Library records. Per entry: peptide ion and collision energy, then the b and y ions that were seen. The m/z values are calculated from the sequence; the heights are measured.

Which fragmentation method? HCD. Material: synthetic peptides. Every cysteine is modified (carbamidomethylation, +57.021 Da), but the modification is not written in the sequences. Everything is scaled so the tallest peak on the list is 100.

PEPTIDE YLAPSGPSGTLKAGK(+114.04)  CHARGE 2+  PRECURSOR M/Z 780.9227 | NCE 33
1) (261.156,17.0) y(1)
2) (277.155,60.0) b(2)
3) (318.177,15.0) y(2)
4) (348.192,10.0) b(3)
5) (389.214,14.0) y(3)
6) (486.777,15.0) y(9) 2+
7) (515.288,11.0) y(10) 2+
8) (517.309,20.0) y(4)
9) (558.804,5.0) y(11) 2+
10) (607.330,100.0) y(12) 2+
11) (630.393,10.0) y(5)
12) (642.849,40.0) y(13) 2+
13) (731.441,8.0) y(6)
14) (788.462,15.0) y(7)
15) (875.495,10.0) y(8)
16) (972.547,38.0) y(9)
17) (1029.569,34.0) y(10)
18) (1116.601,31.0) y(11)
19) (1213.654,53.0) y(12)
20) (1284.691,11.0) y(13)

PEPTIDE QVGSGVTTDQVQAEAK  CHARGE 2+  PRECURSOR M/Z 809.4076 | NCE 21
1) (147.113,8.0) y(1)
2) (218.150,22.0) y(2)
3) (228.134,36.0) b(2)
4) (285.156,6.0) b(3)
5) (347.193,15.0) y(3)
6) (372.188,10.0) b(4)
7) (418.230,22.0) y(4)
8) (429.209,7.0) b(5)
9) (528.278,26.0) b(6)
10) (545.772,2.0) y(10) 2+
11) (546.288,25.0) y(5)
12) (595.307,2.0) y(11) 2+
13) (623.817,4.0) y(12) 2+
14) (629.325,7.0) b(7)
15) (645.357,10.0) y(6)
16) (667.333,4.0) y(13) 2+
17) (695.844,35.0) y(14) 2+
18) (730.373,3.0) b(8)
19) (745.378,9.0) y(15) 2+
20) (773.415,13.0) y(7)
21) (845.400,5.0) b(9)
22) (888.442,23.0) y(8)
23) (973.458,2.0) b(10)
24) (989.490,37.0) y(9)
25) (1072.527,7.0) b(11)
26) (1090.537,100.0) y(10)
27) (1189.606,9.0) y(11)
28) (1200.585,4.0) b(12)
29) (1246.627,16.0) y(12)
30) (1271.623,2.0) b(13)
31) (1333.659,7.0) y(13)
32) (1390.681,42.0) y(14)
33) (1400.665,5.0) b(14)
34) (1471.702,2.0) b(15)

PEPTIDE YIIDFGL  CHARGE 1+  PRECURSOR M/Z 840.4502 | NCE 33
1) (132.102,3.0) y(1)
2) (189.123,11.0) y(2)
3) (277.155,100.0) b(2)
4) (336.192,22.0) y(3)
5) (390.239,7.0) b(3)
6) (451.219,5.0) y(4)
7) (505.266,26.0) b(4)
8) (564.303,3.0) y(5)
9) (652.334,2.0) b(5)

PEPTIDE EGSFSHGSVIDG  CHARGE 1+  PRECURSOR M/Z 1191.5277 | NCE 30
1) (645.263,59.0) b(6)
2) (684.331,44.0) y(7)
3) (702.284,52.0) b(7)
4) (789.316,71.0) b(8)
5) (888.385,100.0) b(9)
6) (1001.469,56.0) b(10)
7) (1062.485,9.0) y(11)
8) (1116.496,55.0) b(11)

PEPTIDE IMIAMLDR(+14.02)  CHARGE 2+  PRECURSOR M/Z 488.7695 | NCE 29
1) (189.135,10.0) y(1)
2) (245.132,42.0) b(2)
3) (304.162,3.0) y(2)
4) (358.216,5.0) b(3)
5) (366.707,2.0) y(6) 2+
6) (417.246,9.0) y(3)
7) (429.253,2.0) b(4)
8) (548.286,26.0) y(4)
9) (619.323,66.0) y(5)
10) (732.407,100.0) y(6)
11) (863.448,24.0) y(7)

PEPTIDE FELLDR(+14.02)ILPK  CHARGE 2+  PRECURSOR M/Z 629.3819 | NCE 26
1) (147.113,3.0) y(1)
2) (244.166,86.0) y(2)
3) (277.118,16.0) b(2)
4) (357.250,6.0) y(3)
5) (390.202,6.0) b(3)
6) (394.719,2.0) b(6) 2+
7) (434.784,1.0) y(7) 2+
8) (451.261,4.0) b(7) 2+
9) (491.326,18.0) y(8) 2+
10) (503.286,1.0) b(4)
11) (507.803,3.0) b(8) 2+
12) (555.848,4.0) y(9) 2+
13) (556.329,3.0) b(9) 2+
14) (618.313,4.0) b(5)
15) (640.450,10.0) y(5)
16) (755.477,6.0) y(6)
17) (788.430,3.0) b(6)
18) (868.561,8.0) y(7)
19) (901.514,11.0) b(7)
20) (981.646,14.0) y(8)
21) (1014.598,100.0) b(8)
22) (1110.688,2.0) y(9)